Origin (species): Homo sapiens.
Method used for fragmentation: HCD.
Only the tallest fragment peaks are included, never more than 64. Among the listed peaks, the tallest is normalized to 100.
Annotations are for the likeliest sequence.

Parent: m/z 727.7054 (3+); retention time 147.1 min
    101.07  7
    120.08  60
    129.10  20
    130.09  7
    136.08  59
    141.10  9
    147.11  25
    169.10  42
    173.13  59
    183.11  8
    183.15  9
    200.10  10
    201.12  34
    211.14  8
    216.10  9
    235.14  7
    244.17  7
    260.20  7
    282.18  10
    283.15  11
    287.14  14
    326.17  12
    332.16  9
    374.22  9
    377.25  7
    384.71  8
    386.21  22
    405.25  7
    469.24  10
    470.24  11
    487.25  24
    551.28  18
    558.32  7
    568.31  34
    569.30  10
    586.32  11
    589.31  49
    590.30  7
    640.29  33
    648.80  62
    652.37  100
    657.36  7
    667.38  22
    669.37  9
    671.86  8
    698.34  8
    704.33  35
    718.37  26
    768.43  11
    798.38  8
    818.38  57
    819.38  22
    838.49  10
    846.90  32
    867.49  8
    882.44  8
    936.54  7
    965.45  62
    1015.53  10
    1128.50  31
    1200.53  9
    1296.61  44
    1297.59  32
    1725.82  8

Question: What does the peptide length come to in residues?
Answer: Its length is 20 residues.

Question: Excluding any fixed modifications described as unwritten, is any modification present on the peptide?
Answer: Negative.

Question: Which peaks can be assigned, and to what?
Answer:
- 101.07: immonium Q
- 120.08: immonium F
- 136.08: immonium Y
- 141.10: internal-PA-CO
- 169.10: internal-PA
- 173.13: a2
- 183.11: b2-H2O
- 200.10: y2-H2O
- 201.12: b2
- 216.10: internal-TN
- 287.14: internal-TNA
- 332.16: internal-PAY
- 374.22: y3
- 386.21: internal-VTNA
- 469.24: b5-H2O
- 487.25: b5
- 558.32: a6
- 568.31: b6-H2O
- 586.32: b6
- 589.31: y5
- 640.29: y11-NH3^2+
- 648.80: y11^2+
- 667.38: b7-H2O
- 698.34: y12^2+
- 704.33: y6
- 768.43: b8-H2O
- 818.38: y7
- 867.49: b9-H2O
- 965.45: y8
- 1128.50: y9
- 1296.61: y11

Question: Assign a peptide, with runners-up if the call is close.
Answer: TVTNAVVTVPAYFNDSQRQA
ID confidence: almost certain

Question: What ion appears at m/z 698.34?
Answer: At m/z 698.34: y12^2+, corresponding to the last 12 residues (VPAYFNDSQRQA), charge 2+.

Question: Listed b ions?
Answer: b2, b5 and b6.

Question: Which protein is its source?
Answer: Heat shock cognate 71 kDa protein (HSPA8, P11142), residues 138 to 157.

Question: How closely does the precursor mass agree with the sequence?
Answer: Expected m/z 727.7027; deviation +3.7 ppm.